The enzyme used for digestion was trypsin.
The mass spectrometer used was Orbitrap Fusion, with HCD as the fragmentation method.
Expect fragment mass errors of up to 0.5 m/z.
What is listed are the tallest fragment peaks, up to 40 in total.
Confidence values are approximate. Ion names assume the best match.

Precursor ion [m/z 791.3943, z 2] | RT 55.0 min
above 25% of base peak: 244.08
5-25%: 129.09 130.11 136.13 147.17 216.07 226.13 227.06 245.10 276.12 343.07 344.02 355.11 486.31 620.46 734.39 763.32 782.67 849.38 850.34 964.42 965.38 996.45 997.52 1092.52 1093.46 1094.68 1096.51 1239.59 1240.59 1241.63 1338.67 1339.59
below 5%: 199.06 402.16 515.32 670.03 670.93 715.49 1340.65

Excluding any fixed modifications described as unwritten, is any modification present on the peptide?
No modifications to list.

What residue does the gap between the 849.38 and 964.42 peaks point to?
The gap comes to 115.04. The residue that fits is aspartate (D), residue mass 115.03.

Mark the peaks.
mz,ion
129.09,y1-18
147.17,y1
216.07,a2
226.13,y2-18 or b2-18
244.08,b2 or y2
343.07,b3
355.11,y3-18
486.31,y4
620.46,y10^2+
734.39,y12^2+
849.38,y7
850.34,y7 isotope
964.42,y8
965.38,y8 isotope
1092.52,y9
1096.51,b9
1239.59,y10
1338.67,y11

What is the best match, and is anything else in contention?
NEVFKDFSELEPK - 99%

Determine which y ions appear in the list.
y1, y4, y7, y8, y9, y10, y11 and y12.